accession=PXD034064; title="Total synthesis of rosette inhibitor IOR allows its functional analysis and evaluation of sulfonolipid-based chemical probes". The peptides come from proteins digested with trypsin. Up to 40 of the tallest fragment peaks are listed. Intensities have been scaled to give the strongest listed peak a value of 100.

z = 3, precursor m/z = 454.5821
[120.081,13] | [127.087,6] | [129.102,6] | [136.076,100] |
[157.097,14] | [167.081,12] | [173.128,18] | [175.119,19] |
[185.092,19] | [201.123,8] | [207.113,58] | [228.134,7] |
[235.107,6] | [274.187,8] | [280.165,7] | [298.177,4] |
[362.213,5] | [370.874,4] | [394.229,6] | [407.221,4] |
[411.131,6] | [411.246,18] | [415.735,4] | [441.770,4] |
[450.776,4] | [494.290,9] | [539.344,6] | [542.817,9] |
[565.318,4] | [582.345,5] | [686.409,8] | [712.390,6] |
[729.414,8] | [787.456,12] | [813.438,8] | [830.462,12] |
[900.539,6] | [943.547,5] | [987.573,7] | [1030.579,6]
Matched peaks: -
Likeliest peptide: unknown